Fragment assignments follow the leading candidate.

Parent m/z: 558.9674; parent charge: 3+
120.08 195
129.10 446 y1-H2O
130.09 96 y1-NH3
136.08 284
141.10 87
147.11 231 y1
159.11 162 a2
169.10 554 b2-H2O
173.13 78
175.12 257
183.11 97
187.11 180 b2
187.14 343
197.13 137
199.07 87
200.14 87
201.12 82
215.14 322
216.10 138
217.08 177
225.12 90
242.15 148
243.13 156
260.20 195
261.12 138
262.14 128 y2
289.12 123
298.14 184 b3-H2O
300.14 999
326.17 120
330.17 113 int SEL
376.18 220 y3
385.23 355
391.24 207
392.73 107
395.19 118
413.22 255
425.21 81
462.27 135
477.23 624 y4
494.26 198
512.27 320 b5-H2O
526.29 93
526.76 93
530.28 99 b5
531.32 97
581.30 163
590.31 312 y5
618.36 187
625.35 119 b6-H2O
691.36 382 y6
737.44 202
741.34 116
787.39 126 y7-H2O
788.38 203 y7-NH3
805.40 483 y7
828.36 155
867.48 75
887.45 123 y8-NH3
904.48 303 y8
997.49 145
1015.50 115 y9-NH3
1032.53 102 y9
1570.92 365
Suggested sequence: VSELTIQVNTLTNDK
P(correct): 99%
Modified residues: none
Formula: C71H123N19O27
Calculated monoisotopic mass: 1673.8836 Da
Mass error: -1.9 ppm
Share of listed intensity explained: 43%
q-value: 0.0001
Order taken from the database: V1-S2, E3-T5

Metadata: organism=Schistosoma mansoni. Conditions of this sample: material: esophageal fragment; time: adult, 45 days after mouse infection. Protease used: trypsin.